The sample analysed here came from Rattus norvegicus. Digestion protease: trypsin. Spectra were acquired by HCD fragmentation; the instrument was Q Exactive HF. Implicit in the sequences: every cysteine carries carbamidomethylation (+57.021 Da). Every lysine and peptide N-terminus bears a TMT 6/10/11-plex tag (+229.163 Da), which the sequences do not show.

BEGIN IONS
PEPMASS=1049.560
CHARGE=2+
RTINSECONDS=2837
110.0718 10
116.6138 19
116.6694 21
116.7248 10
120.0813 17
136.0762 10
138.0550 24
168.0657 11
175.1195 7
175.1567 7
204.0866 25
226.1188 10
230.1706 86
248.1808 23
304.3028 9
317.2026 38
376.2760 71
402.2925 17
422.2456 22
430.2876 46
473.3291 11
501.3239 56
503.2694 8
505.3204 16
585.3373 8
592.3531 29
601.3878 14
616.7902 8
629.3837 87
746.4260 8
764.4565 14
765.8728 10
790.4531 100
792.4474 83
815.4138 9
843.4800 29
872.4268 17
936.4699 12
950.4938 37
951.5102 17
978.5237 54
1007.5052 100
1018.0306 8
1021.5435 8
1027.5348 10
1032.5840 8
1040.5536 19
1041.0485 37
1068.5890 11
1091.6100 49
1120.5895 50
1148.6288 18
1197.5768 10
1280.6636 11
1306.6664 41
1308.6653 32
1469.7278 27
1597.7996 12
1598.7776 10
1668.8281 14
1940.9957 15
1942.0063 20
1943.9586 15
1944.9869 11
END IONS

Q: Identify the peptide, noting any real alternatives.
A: SIAQYWLGCPTSEK
Estimated confidence: firm

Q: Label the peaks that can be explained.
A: 136.08: imm Y, 230.17: tag ion, 317.20: b1, 376.28: y1, 402.29: a2, 430.29: b2, 473.33: a3, 501.32: b3, 505.32: y2, 592.35: y3, 601.39: a4, 629.38: b4, 764.46: a5, 790.45: y5, 792.45: b5, 978.52: b6, 1007.51: y7, 1040.55: precursor-H2O 2+, 1041.05: precursor-NH3 2+, 1091.61: b7, 1120.59: y8, 1148.63: b8, 1280.66: a9, 1306.67: y9, 1308.67: b9, 1469.73: y10, 1597.80: y11, 1668.83: y12

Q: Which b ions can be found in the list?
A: b1, b2, b3, b4, b5, b6, b7, b8 and b9.

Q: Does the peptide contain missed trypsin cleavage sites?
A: The peptide contains none.